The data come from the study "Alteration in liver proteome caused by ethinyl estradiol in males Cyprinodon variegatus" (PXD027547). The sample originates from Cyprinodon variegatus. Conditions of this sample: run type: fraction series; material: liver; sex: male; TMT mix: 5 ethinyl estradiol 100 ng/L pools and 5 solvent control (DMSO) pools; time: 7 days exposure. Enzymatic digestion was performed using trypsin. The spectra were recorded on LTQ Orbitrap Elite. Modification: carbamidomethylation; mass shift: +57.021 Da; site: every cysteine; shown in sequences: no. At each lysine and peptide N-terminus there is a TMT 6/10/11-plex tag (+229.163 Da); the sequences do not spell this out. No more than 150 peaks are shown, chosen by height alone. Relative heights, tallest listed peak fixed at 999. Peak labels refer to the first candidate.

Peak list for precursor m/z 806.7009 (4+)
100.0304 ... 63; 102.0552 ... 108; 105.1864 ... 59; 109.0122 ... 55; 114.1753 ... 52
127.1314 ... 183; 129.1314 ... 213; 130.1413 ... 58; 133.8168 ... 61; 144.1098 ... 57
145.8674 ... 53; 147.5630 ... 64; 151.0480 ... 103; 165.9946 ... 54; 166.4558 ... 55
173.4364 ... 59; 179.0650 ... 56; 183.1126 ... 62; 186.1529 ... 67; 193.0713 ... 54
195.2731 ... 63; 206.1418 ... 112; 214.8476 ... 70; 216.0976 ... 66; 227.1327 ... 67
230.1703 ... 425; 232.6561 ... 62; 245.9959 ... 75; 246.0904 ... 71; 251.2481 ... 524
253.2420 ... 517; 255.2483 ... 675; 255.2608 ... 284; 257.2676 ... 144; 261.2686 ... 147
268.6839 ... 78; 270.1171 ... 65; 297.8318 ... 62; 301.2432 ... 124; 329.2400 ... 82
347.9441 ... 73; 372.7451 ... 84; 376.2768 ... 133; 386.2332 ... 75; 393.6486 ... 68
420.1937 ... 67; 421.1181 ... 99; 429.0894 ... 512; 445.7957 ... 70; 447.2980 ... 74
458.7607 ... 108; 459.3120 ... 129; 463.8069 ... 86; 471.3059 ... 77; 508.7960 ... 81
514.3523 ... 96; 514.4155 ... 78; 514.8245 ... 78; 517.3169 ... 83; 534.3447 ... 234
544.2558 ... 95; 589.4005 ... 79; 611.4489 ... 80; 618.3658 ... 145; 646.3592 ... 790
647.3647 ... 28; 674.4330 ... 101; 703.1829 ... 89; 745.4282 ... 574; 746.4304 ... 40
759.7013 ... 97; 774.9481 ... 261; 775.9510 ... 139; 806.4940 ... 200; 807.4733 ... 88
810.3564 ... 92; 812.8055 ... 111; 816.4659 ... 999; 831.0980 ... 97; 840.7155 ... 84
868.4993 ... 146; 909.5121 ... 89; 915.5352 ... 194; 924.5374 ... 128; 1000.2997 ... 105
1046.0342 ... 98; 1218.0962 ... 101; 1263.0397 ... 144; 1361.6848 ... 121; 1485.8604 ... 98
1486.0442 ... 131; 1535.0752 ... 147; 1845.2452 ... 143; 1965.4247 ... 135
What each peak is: y1 376.2768, y3 534.3447, y10(2+) 774.9481, y13(2+) 924.5374, b1 329.2400, b3 517.3169, b4 646.3592, b5 745.4282, b6 816.4659, b7 915.5352, y2-H2O 459.3120, a1 301.2432, a4 618.3658, imm(E) 102.0552, cleaved tag 230.1703, reporter 127.1314, reporter 129.1314, reporter 130.1413, b4+i 647.3647, b5+i 746.4304
Interpretation: VSTEVAVTNMDLSVVDKDQSIGTK 0.90
Calculated monoisotopic mass: 3222.7626 Da
Precursor mass error: +3.7 ppm
Explained intensity: 36%
Bonds covered: 10 of 23
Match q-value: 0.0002
Neutral mass: 3222.774 Da